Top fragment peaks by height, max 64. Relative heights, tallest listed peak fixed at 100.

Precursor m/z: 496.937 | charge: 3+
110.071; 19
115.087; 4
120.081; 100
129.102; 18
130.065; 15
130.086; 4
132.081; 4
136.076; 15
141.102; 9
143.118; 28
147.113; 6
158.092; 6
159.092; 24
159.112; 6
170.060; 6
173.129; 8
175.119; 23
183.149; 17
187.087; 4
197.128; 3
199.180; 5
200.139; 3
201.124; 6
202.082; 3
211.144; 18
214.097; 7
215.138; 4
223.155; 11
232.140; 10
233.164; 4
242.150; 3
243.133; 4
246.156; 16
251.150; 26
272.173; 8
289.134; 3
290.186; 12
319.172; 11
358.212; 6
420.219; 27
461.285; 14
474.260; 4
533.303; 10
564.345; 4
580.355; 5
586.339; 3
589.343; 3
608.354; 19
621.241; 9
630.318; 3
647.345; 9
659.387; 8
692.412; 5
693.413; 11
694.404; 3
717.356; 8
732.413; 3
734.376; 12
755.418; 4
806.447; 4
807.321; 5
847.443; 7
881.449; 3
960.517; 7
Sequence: HLPLFFSNLTSGR
Conf.: high, 99%
Modified residues: none
Molecular formula: C69H105N19O18
Share of listed intensity explained: 55%
Bond coverage: 10 of 12
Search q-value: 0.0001
Observed mass: 1487.789 Da
Ion assignments:
110.071; 19 imm H
115.087; 4 ?
120.081; 100 imm F
129.102; 18 ?
130.065; 15 ?
130.086; 4 ?
132.081; 4 ?
136.076; 15 ?
141.102; 9 ?
143.118; 28 ?
147.113; 6 ?
158.092; 6 y1-17
159.092; 24 ?
159.112; 6 ?
170.060; 6 ?
173.129; 8 ?
175.119; 23 y1
183.149; 17 LP-28 internal
187.087; 4 ?
197.128; 3 LT-18 internal
199.180; 5 ?
200.139; 3 ?
201.124; 6 ?
202.082; 3 SN internal
211.144; 18 LP internal
214.097; 7 ?
215.138; 4 LT internal
223.155; 11 a2
232.140; 10 y2
233.164; 4 ?
242.150; 3 ?
243.133; 4 ?
246.156; 16 ?
251.150; 26 b2
272.173; 8 ?
289.134; 3 ?
290.186; 12 ?
319.172; 11 y3
358.212; 6 PLF internal
420.219; 27 y4
461.285; 14 b4
474.260; 4 ?
533.303; 10 y5
564.345; 4 ?
580.355; 5 a5
586.339; 3 ?
589.343; 3 ?
608.354; 19 b5
621.241; 9 ?
630.318; 3 y6-17
647.345; 9 y6
659.387; 8 ?
692.412; 5 ?
693.413; 11 ?
694.404; 3 ?
717.356; 8 y7-17
732.413; 3 ?
734.376; 12 y7
755.418; 4 b6
806.447; 4 ?
807.321; 5 ?
847.443; 7 ?
881.449; 3 y8
960.517; 7 ?

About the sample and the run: The sample originates from Moorella thermoacetica ATCC 39073. Digestion protease: trypsin. The spectra come from Exactive Plus, and fragmentation was by HCD.